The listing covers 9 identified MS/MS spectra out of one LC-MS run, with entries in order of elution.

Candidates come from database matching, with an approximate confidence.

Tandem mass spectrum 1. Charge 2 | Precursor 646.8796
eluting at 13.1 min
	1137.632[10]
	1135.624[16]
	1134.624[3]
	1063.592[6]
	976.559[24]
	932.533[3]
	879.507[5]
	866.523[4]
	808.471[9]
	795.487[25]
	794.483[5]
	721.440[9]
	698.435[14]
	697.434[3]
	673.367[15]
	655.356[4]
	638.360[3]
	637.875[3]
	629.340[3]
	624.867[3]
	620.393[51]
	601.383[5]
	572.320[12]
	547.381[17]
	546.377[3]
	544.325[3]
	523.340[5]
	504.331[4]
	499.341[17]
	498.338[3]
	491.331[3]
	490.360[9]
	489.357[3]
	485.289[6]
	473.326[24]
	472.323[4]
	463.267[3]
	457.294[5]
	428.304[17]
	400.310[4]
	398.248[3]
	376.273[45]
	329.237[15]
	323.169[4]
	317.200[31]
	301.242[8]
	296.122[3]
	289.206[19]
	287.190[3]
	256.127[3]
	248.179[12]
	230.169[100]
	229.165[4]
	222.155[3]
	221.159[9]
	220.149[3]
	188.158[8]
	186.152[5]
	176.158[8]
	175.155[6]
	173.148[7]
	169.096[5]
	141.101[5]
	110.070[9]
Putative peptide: [TMT6plex]-SPASTPFK[TMT6plex]
Posterior probability: 99%
Peaks accounted for:
230.169 → intact tag
620.393 → y_3
376.273 → y_1
317.200 → b_1
976.559 → y_7
289.206 → a_1
673.367 → b_5
572.320 → b_4
808.471 → y_5
721.440 → y_4
485.289 → b_3
879.507 → y_6
523.340 → y_2
457.294 → a_3
655.356 → b_5-H2O
544.325 → a_4
256.127 → int(PAS)
637.875 → p-H2O++
638.360 → p-NH3++

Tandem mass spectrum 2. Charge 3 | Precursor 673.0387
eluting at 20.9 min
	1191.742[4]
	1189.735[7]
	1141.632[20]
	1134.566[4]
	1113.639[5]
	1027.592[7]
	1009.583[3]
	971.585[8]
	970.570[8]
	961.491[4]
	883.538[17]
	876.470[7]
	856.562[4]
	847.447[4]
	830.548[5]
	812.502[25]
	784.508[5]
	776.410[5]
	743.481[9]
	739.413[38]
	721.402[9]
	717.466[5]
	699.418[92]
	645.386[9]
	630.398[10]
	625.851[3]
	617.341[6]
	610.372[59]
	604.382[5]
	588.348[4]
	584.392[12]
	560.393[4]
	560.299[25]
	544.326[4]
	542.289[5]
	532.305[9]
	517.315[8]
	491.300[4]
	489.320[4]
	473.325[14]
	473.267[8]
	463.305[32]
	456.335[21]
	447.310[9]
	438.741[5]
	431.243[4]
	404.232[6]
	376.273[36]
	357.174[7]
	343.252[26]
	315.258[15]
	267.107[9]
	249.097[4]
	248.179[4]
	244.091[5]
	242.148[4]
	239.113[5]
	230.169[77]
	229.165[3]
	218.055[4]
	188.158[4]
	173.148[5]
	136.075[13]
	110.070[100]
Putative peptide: [TMT6plex]-ILQDIASGNHEFSK[TMT6plex]
Posterior probability: 99%
Peaks accounted for:
110.070 → imm. H
699.418 → b_4
230.169 → intact tag
610.372 → y_3
739.413 → y_4
376.273 → y_1
463.305 → y_2
343.252 → b_1
812.502 → b_5
456.335 → b_2
1141.632 → b_9
883.538 → b_6
315.258 → a_1
584.392 → b_3
721.402 → y_4-H2O
267.107 → int(HE)
970.570 → b_7
1027.592 → b_8
876.470 → y_5
357.174 → int(LQD)
438.741 → y_5++
1113.639 → a_9
239.113 → int(HE-CO)
784.508 → a_5
244.091 → int(QD)
1134.566 → y_8
242.148 → int(LQ)
249.097 → int(HE-H2O)
1009.583 → b_8-H2O

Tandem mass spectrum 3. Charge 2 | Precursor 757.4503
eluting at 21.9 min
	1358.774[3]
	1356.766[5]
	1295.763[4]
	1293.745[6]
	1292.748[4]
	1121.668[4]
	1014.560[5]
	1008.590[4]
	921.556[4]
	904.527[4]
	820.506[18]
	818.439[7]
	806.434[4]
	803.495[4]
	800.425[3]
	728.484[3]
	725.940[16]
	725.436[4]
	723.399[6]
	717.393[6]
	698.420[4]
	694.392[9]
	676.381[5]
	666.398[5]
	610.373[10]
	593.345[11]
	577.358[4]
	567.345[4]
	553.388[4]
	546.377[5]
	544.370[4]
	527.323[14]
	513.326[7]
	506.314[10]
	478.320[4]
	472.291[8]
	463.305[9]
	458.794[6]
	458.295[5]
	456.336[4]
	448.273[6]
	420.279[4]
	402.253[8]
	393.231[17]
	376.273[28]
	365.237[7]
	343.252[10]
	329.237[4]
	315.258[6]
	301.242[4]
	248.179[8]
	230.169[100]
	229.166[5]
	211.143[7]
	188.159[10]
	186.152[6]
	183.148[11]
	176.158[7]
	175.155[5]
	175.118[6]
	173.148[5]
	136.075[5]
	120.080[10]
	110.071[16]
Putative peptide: [TMT6plex]-YLSTPIFSK[TMT6plex]
Posterior probability: 99%
Peaks accounted for:
230.169 → intact tag
376.273 → y_1
820.506 → y_5
393.231 → b_1
593.345 → b_3
506.314 → b_2
610.373 → y_3
120.080 → imm. F
463.305 → y_2
694.392 → b_4
365.237 → a_1
676.381 → b_4-H2O
666.398 → a_4
136.075 → imm. Y
478.320 → a_2
1008.590 → y_7
1121.668 → y_8
921.556 → y_6
904.527 → b_6

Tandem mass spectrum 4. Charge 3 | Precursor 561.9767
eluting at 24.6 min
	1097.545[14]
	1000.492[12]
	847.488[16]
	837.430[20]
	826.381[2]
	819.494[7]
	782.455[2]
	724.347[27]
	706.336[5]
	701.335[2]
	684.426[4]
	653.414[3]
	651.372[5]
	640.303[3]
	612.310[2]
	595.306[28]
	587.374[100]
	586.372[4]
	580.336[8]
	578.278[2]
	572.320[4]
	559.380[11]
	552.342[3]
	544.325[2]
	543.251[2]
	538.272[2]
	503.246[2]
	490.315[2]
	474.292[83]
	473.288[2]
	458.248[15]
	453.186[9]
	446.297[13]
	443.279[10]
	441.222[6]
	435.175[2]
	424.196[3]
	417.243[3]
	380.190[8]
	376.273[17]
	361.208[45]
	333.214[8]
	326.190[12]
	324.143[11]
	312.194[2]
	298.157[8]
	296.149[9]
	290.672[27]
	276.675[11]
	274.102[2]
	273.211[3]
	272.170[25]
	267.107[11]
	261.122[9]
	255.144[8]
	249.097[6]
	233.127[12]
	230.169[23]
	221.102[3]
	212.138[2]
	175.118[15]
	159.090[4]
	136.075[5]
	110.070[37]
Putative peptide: [TMT6plex]-MLIPYIEHWPR
Posterior probability: 99%
Peaks accounted for:
587.374 → b_3
474.292 → b_2
361.208 → b_1
110.070 → imm. H
595.306 → y_4
724.347 → y_5
272.170 → y_2
230.169 → intact tag
837.430 → y_6
847.488 → b_5
458.248 → y_3
175.118 → y_1
1097.545 → y_8
446.297 → a_2
233.127 → int(PY-CO)
1000.492 → y_7
324.143 → int(HW)
559.380 → a_3
267.107 → int(EH)
296.149 → int(HW-CO)
261.122 → int(PY)
453.186 → int(EHW)
333.214 → a_1
298.157 → y_4++
380.190 → int(IEH)
255.144 → y_2-NH3
819.494 → a_5
249.097 → int(EH-H2O)
441.222 → y_3-NH3
706.336 → y_5-H2O
136.075 → imm. Y
159.090 → imm. W
684.426 → b_4
640.303 → int(PYIEH)
435.175 → int(EHW-H2O)
503.246 → int(PYIE)
826.381 → int(PYIEHW)
543.251 → int(YIEH)
578.278 → y_4-NH3

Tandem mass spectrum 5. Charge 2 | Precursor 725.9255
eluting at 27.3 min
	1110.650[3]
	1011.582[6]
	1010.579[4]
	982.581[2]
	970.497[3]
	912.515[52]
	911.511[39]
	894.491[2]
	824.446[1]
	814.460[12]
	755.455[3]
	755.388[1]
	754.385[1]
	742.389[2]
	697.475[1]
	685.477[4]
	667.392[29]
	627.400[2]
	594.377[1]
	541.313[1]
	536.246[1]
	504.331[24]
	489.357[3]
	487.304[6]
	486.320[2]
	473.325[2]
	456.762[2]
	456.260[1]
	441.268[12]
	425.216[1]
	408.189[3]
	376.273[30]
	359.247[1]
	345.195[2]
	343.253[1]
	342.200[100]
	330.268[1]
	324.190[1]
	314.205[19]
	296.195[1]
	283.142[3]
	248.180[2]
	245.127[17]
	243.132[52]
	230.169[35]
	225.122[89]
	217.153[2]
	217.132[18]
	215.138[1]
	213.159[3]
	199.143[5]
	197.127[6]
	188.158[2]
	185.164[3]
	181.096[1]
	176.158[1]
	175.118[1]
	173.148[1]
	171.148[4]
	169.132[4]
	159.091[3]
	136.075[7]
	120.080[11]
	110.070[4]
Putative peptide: [Acetyl]-SLVVVPFYQK[TMT6plex]
Posterior probability: 99%
Peaks accounted for:
342.200 → b_3
225.122 → b_2-H2O
243.132 → b_2
911.511 → y_5
230.169 → intact tag
376.273 → y_1
667.392 → y_3
504.331 → y_2
314.205 → a_3
217.132 → int(PF-CO)
245.127 → int(PF)
441.268 → b_4
814.460 → y_4
120.080 → imm. F
136.075 → imm. Y
487.304 → y_2-NH3
197.127 → int(VP)
199.143 → int(VV)
171.148 → int(VV-CO)
169.132 → int(VP-CO)
1010.579 → y_6
408.189 → int(PFY)
185.164 → int(LV-CO)
213.159 → int(LV)
486.320 → y_2-H2O
894.491 → y_5-NH3
215.138 → a_2
456.260 → y_5++
296.195 → int(VVP)
324.190 → b_3-H2O
536.246 → int(PFYQ)
359.247 → y_1-NH3

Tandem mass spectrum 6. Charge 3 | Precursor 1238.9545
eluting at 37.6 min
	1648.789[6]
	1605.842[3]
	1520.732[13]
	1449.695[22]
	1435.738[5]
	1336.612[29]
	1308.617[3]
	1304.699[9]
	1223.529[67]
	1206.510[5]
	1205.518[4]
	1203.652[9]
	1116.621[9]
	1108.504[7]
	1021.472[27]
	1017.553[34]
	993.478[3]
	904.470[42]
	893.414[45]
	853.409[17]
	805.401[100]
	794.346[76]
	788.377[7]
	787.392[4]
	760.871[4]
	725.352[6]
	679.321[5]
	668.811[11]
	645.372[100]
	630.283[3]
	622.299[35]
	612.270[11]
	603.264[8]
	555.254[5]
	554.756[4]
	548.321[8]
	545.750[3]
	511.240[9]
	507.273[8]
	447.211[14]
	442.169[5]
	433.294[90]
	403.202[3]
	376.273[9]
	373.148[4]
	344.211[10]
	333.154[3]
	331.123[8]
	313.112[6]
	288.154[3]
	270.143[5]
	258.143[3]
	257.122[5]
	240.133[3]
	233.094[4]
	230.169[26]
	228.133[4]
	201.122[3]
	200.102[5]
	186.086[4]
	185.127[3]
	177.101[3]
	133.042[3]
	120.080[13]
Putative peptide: [TMT6plex]-NYDGDVQSDILAQGFGSLGLMTSVLVC[Carbamidomethyl]PDGK[TMT6plex]
Posterior probability: 99%
Peaks accounted for:
805.401 → y_5
645.372 → y_4
433.294 → y_2
794.346 → b_5
1223.529 → b_9
893.414 → b_6
904.470 → y_6
622.299 → b_3
1017.553 → y_7
1336.612 → b_10
1021.472 → b_7
230.169 → intact tag
1449.695 → b_11
1520.732 → b_12
120.080 → imm. F
344.211 → b_1
376.273 → y_1
1203.652 → y_9
1304.699 → y_10
1116.621 → y_8
507.273 → b_2
548.321 → y_3
331.123 → int(QSD)
1108.504 → b_8
788.377 → y_5-NH3
313.112 → int(QSD-H2O)
1648.789 → b_13
257.122 → int(AQG)
1435.738 → y_11
270.143 → int(TSV-H2O)
1206.510 → b_9-NH3
200.102 → int(AQ)
679.321 → b_4
787.392 → y_5-H2O
186.086 → int(QG)
1205.518 → b_9-H2O
233.094 → int(MT)
228.133 → int(VQ)
185.127 → int(LA)
133.042 → imm. C(cam)
288.154 → int(TSV)
993.478 → a_7
240.133 → int(GSL-H2O)
1308.617 → a_10
1605.842 → y_13
403.202 → y_5++
333.154 → int(QGF)
258.143 → int(GSL)
201.122 → int(SL)

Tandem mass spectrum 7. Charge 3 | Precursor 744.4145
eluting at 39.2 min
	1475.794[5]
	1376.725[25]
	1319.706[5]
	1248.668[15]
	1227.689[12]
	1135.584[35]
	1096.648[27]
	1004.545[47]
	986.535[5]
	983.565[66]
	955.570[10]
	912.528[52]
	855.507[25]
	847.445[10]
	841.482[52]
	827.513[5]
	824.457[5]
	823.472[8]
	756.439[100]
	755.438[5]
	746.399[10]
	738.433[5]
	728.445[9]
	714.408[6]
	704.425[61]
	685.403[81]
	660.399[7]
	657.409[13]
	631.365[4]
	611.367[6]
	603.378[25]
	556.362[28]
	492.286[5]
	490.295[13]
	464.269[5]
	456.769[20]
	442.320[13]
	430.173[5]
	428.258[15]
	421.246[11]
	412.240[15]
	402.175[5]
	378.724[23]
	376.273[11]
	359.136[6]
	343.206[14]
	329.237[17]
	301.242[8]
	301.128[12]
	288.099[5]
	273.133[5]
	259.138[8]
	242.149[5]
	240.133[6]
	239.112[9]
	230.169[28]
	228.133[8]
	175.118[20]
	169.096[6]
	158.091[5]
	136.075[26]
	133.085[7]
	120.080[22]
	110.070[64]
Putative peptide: [TMT6plex]-VLNEAVGALMYHTITLTR
Posterior probability: 99%
Peaks accounted for:
756.439 → b_5
685.403 → b_4
983.565 → b_8
110.070 → imm. H
704.425 → y_6
912.528 → b_7
841.482 → y_7
1004.545 → y_8
1135.584 → y_9
556.362 → b_3
230.169 → intact tag
1096.648 → b_9
136.075 → imm. Y
855.507 → b_6
603.378 → y_5
1376.725 → y_12
175.118 → y_1
329.237 → b_1
1248.668 → y_10
412.240 → y_7-H2O++
490.295 → y_4
442.320 → b_2
657.409 → a_4
301.128 → int(YH)
1227.689 → b_10
421.246 → y_7++
955.570 → a_8
239.112 → int(HT)
728.445 → a_5
301.242 → a_1
823.472 → y_7-H2O
228.133 → int(LN)
259.138 → y_2-NH3
986.535 → y_8-H2O
1475.794 → y_13
1319.706 → y_11
738.433 → b_5-H2O
273.133 → int(YH-CO)
824.457 → y_7-NH3
242.149 → int(GAL)
158.091 → y_1-NH3
402.175 → int(YHT)
827.513 → a_6

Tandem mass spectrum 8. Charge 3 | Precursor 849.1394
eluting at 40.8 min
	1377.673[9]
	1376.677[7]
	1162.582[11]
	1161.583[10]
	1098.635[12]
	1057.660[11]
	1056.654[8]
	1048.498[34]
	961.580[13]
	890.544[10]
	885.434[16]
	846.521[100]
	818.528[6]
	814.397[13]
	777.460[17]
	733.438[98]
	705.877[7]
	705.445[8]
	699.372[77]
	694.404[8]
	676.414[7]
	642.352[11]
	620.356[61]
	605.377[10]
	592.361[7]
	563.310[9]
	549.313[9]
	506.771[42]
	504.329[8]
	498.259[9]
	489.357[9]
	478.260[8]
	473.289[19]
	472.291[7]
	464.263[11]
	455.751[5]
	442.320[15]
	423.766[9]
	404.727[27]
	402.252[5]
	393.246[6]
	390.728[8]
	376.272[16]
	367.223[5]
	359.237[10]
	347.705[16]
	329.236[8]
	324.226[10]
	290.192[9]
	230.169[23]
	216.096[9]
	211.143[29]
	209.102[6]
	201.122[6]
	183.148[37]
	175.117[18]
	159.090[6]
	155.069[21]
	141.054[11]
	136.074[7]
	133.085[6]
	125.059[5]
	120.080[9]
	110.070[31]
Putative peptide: [TMT6plex]-TAAFLLPILSQIYADGPGEALR
Posterior probability: 99%
Peaks accounted for:
846.521 → b_6
733.438 → b_5
699.372 → y_7
620.356 → b_4
183.148 → int(LP-CO)
1048.498 → y_10
211.143 → int(LP)
230.169 → intact tag
473.289 → b_3
175.117 → y_1
885.434 → y_9
814.397 → y_8
1162.582 → y_11 isotope
642.352 → y_6
1057.660 → b_8 isotope
324.226 → int(LLP)
359.237 → y_3
1161.583 → y_11
120.080 → imm. F
216.096 → int(SQ)
1377.673 → y_13 isotope
705.445 → a_5
1056.654 → b_8
1376.677 → y_13
592.361 → a_4
136.074 → imm. Y
201.122 → int(LS)
818.528 → a_6
402.252 → b_2

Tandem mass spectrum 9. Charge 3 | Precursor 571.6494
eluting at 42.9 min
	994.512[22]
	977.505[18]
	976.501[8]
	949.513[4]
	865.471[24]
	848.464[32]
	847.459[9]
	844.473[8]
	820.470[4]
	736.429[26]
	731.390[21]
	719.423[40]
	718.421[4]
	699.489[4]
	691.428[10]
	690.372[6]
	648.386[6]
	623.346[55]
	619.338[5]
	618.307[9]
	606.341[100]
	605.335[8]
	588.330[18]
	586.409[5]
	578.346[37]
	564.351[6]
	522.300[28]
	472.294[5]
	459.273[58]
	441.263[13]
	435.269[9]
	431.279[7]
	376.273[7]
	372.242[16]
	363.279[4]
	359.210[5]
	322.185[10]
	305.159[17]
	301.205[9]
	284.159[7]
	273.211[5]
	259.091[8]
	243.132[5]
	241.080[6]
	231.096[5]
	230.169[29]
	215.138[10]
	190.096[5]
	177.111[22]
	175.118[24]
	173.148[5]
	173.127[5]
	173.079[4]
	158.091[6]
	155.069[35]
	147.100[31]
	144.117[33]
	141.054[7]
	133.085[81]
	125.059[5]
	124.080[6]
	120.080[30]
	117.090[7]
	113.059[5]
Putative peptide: [TMT6plex]-AASFIEELTSIFR
Posterior probability: 99%
Peaks accounted for:
606.341 → b_4
459.273 → b_3
623.346 → y_5
719.423 → b_5
578.346 → a_4
848.464 → b_6
120.080 → imm. F
230.169 → intact tag
522.300 → y_4
736.429 → y_6
175.118 → y_1
865.471 → y_7
994.512 → y_8
977.505 → b_7
588.330 → b_4-H2O
305.159 → y_2-NH3
372.242 → b_2
441.263 → b_3-H2O
322.185 → y_2
215.138 → int(LT)
691.428 → a_5
435.269 → y_3
847.459 → y_7-H2O
301.205 → b_1
259.091 → int(EE)
976.501 → y_8-H2O
605.335 → y_5-H2O
431.279 → a_3
241.080 → int(EE-H2O)
158.091 → y_1-NH3
243.132 → int(IE)
231.096 → int(EE-CO)
273.211 → a_1
949.513 → a_7
820.470 → a_6
718.421 → y_6-H2O

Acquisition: Digestion was done with trypsin. The technique used to fragment the peptides was HCD.